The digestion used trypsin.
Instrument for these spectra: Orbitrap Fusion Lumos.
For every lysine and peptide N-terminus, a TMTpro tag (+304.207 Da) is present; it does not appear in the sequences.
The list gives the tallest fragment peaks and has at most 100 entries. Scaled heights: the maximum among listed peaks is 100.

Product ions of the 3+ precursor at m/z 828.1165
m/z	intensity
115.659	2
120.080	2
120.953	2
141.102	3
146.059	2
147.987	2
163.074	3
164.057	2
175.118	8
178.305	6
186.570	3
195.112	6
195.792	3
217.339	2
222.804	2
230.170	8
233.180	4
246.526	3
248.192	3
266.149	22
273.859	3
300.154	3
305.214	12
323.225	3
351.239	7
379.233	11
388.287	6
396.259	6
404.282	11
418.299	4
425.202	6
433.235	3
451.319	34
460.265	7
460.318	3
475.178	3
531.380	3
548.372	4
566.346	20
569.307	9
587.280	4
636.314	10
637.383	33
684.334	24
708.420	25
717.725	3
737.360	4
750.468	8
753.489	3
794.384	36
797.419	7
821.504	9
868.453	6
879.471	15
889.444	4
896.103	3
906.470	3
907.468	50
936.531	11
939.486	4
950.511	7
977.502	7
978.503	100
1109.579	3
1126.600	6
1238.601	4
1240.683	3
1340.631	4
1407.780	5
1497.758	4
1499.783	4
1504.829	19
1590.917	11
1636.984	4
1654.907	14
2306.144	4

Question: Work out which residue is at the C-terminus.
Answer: Lysine, symbol K.

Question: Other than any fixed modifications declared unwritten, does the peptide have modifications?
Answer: Yes. Present: oxidation to kynurenine on W12.

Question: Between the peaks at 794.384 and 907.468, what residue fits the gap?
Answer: Spacing 113.084 -> leucine or isoleucine (L/I), residue mass 113.084.

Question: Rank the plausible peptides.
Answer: ESDTGLAPPALW[Trp->Kynurenin]DLAADK - 90%

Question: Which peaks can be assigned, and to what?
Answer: internal PP (195.112), internal APP (266.149), internal DLA (300.154), tag ion (305.214), internal LAPP (379.233), y(1) (451.319), y(2) (566.346), internal PPALW[Trp->Kynurenin] (569.307), internal PALW[Trp->Kynurenin]D (587.280), b(3) (636.314), y(3) (637.383), internal PPALW[Trp->Kynurenin]D (684.334), y(4) (708.420), b(4) (737.360), b(5) (794.384), y(5) (821.504), a(6) (879.471), b(6) (907.468), y(6) (936.531), a(7) (950.511), b(7) (978.503), y(7)-NH3 (1109.579), y(7) (1126.600), y(10) (1407.780), y(11) (1504.829)